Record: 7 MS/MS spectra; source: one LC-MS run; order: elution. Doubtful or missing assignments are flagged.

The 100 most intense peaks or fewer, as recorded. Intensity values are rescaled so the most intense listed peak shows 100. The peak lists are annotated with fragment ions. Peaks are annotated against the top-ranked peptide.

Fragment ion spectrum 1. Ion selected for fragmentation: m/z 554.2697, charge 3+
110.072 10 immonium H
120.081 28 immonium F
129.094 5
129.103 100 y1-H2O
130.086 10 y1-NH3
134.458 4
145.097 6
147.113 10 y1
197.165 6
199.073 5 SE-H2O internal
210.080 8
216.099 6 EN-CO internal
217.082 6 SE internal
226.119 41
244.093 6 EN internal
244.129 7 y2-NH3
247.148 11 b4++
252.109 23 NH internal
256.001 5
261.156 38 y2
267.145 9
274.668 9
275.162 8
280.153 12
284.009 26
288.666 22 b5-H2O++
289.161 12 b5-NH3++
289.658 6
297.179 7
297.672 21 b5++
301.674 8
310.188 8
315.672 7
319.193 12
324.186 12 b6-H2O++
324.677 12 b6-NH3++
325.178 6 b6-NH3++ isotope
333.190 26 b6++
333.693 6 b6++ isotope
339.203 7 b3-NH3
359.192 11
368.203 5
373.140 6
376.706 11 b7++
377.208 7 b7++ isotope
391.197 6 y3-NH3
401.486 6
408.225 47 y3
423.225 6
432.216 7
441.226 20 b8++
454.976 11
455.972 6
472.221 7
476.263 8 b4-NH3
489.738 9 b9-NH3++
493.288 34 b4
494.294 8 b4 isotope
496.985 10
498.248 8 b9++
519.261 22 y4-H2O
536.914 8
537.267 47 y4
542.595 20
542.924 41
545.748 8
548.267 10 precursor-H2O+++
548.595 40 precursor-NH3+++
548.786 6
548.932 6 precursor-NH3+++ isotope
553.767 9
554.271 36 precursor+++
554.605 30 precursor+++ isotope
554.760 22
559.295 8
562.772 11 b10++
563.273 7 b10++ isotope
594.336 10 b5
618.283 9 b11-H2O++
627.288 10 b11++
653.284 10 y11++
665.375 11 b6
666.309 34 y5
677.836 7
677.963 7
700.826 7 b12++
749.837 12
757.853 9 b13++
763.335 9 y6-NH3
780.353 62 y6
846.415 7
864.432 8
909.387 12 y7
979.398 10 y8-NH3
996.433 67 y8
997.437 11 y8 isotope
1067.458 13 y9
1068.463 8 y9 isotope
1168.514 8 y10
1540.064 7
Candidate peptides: {"KINHTASENEEFNK": "near certain, 99%"}
PTMs: none
Chemical formula: C70H109N21O26

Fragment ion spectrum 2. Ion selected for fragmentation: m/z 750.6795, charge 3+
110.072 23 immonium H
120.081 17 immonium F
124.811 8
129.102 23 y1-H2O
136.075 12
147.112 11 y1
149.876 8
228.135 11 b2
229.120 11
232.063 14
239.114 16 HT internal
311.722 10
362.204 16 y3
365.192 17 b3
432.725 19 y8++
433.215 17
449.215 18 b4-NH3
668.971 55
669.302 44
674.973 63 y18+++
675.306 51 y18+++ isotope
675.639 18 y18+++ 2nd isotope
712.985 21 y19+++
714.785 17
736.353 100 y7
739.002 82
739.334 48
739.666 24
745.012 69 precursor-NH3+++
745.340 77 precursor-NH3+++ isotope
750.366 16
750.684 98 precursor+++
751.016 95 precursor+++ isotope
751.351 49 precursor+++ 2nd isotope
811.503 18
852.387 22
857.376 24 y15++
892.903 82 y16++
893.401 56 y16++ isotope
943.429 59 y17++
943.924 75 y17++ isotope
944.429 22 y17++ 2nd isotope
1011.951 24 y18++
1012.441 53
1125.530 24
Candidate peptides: {"INHTASENEEFNKGESTSQK": "very likely, 90%"}
PTMs: none
Chemical formula: C92H144N28O38

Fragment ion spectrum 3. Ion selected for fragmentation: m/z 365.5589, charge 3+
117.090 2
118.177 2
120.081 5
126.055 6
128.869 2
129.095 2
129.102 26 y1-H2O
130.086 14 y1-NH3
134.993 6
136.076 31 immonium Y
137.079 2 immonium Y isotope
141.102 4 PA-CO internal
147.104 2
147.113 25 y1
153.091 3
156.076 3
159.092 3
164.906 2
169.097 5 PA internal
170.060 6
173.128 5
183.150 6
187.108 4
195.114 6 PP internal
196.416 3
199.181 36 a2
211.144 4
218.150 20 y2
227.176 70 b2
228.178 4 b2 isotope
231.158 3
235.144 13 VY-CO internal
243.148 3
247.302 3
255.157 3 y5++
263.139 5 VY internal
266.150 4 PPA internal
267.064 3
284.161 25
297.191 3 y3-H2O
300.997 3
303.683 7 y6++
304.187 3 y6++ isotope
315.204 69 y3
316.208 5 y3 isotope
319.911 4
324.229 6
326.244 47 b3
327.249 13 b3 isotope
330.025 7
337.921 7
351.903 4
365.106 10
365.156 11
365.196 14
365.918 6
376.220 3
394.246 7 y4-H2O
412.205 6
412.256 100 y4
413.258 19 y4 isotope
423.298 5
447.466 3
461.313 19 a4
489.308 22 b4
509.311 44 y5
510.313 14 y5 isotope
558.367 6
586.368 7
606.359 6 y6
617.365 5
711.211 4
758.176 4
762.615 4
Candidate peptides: {"LIVYPPPPAK": "near certain, 99%"}
PTMs: none
Chemical formula: C55H87N11O12

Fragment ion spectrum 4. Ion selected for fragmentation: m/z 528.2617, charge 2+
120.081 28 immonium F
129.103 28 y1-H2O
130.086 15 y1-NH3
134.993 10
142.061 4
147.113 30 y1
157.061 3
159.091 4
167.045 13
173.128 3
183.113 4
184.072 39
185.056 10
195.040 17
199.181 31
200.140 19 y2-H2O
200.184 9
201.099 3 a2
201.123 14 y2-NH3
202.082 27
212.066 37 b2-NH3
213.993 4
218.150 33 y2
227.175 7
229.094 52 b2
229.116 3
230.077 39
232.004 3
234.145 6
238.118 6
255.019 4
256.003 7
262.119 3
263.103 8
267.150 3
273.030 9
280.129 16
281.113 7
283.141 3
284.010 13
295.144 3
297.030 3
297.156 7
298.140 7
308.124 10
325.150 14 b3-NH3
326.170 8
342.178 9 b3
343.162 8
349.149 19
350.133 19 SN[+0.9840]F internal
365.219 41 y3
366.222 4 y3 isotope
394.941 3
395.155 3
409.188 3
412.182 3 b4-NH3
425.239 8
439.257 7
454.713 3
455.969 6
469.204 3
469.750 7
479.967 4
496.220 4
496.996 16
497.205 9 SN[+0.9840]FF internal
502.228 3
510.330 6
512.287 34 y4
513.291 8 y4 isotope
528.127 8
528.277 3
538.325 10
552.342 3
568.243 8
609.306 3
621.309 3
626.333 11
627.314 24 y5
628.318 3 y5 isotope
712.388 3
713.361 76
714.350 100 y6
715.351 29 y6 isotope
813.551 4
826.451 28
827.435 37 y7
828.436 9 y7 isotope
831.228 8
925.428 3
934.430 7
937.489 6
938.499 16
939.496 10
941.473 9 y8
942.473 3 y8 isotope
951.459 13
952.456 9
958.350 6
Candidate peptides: {"NNISN[+0.9840]FFAK": "very likely, 90%", "NN[+0.9840]ISNFFAK": "long shot, 5%"}
The peaks do not settle the modification site.
PTMs: deamidation on N5
Chemical formula: C48H70N12O15

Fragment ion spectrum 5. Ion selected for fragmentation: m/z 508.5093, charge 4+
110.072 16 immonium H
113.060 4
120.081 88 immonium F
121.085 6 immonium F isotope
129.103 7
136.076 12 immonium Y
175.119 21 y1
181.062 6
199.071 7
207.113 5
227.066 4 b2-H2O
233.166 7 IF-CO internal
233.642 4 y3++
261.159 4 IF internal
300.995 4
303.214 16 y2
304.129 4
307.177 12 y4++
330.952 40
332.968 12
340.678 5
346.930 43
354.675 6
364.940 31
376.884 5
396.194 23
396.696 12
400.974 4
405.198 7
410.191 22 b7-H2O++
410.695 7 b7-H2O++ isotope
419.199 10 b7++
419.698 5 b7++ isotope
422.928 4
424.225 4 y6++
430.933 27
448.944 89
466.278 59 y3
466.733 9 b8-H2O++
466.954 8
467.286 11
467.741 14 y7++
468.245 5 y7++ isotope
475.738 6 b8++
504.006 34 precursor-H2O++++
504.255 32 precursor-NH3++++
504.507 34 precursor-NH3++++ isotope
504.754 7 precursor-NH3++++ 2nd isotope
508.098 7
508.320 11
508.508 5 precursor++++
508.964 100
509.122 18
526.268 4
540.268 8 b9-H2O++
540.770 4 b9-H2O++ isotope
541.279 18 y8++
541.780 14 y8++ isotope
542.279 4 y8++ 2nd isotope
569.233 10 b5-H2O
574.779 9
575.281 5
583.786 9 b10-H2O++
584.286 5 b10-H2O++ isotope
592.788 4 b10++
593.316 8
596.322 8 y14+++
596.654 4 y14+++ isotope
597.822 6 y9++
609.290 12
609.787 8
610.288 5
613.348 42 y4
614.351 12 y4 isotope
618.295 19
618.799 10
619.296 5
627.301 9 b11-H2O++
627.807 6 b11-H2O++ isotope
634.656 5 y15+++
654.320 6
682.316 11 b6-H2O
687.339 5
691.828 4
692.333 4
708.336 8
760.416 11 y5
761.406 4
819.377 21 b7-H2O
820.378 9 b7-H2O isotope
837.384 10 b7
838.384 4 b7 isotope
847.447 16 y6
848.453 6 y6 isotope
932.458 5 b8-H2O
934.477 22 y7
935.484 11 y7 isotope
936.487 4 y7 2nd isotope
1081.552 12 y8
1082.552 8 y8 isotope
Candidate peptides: {"EDADRIHIFSSFFYKR": "near certain, 99%"}
PTMs: none
Chemical formula: C94H135N25O26

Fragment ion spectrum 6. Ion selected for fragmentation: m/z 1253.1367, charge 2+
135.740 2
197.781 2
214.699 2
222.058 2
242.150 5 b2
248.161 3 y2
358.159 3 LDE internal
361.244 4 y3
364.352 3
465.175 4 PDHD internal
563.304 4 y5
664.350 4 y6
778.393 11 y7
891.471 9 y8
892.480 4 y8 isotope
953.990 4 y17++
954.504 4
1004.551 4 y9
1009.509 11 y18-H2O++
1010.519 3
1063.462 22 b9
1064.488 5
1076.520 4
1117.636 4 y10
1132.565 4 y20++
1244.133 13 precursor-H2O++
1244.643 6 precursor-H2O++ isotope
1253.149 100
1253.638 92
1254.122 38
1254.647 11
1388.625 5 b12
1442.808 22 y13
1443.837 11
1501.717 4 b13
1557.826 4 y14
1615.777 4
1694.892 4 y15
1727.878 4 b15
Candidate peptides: {"IQLDEPDHDPVEIILNTSDLTK": "near certain, 99%"}
PTMs: none
Chemical formula: C109H177N27O40

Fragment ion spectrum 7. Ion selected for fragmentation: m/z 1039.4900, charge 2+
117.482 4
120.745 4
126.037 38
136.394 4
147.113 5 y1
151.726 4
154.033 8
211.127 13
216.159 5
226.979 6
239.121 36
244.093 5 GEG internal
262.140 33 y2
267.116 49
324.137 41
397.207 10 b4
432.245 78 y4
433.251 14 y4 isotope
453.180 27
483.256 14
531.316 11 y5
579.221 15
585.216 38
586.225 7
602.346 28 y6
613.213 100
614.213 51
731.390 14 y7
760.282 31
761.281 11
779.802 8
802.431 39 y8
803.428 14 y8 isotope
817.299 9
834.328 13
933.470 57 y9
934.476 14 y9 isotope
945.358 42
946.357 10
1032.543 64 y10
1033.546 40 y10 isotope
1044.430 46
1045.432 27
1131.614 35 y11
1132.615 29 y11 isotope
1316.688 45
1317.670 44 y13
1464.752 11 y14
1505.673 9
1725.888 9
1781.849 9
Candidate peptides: {"PLGEGC[+57.0215]FGQ[+0.9840]VVMAEAVGIDK": "likely, 65%", "PLGEGC[+57.0215]FGQVVMAEAVGIDK via the M+1 peak": "long shot, 25%"}
A deamidated peptide is hard to tell from a heavier isotope of the unmodified one.

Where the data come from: This sample is of Homo sapiens origin. The peptides come from proteins digested with trypsin. The experiment used HCD for fragmentation.